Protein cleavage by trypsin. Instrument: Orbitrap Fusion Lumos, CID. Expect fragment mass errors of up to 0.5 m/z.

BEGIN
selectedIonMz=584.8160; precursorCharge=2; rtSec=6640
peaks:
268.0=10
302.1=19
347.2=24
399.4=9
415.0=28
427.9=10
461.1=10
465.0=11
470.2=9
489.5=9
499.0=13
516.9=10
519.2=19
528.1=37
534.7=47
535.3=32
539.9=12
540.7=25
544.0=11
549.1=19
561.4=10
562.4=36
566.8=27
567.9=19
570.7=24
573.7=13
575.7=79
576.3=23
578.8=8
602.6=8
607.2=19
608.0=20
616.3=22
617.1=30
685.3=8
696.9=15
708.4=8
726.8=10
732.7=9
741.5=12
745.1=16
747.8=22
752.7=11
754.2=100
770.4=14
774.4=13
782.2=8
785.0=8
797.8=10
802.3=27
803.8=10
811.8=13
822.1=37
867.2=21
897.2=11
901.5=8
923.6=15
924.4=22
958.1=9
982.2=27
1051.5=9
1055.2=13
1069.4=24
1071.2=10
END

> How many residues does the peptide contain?
It has 10 residues.

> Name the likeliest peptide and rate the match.
DADLFFLSLK
Assignment confidence: 95%
Competing matches: none found

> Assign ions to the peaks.
y3: 347.2
b4: 415.0
b5-H2O: 544.0
parent-H2O^2: 575.7
y5: 607.2
y6: 754.2
b7: 822.1
y7: 867.2
y8: 982.2

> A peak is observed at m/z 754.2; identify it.
The identity of the m/z 754.2 peak is y6: the last 6 residues (FFLSLK), charge 1+.

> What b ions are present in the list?
b4 and b7.

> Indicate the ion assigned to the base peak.
m/z 754.2 is y6: the last 6 residues (FFLSLK), charge 1+.

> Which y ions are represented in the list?
y3, y5, y6, y7 and y8.